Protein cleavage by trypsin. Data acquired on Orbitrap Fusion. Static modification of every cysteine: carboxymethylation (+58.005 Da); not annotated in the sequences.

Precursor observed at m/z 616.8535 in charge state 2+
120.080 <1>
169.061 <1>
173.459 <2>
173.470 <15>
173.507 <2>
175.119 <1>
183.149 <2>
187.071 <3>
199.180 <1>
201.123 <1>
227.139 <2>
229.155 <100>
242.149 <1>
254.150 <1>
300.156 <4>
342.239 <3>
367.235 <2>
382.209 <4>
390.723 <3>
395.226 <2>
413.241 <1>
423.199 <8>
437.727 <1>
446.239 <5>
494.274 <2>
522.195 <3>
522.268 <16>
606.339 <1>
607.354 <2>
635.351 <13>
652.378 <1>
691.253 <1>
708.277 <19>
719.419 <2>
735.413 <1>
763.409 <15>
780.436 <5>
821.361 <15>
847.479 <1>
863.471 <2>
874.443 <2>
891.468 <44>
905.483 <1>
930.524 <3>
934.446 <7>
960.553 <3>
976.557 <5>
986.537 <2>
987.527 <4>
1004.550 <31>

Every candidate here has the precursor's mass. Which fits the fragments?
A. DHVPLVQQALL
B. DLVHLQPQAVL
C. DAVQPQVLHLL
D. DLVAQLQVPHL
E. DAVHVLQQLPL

DAVHVLQQLPL, labeled E. b and y ions matched: 0 for A, 0 for B, 1 for C, 0 for D and 11 for E.

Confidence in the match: secure
Fragment assignments: 229.155: y2+, 891.468: b8+, 1004.550: b9+, 522.268: b5+, 763.409: b7+, 635.351: b6+, 423.199: b4+, 446.239: b8++, 976.557: a9+, 382.209: b7++, 987.527: b9-NH3+, 342.239: y3+, 187.071: b2+, 874.443: b8-NH3+, 863.471: a8+, 494.274: a5+, 607.354: a6+, 986.537: b9-H2O+, 437.727: b8-NH3++, 169.061: b2-H2O+, 242.149: int. LQ, 735.413: a7+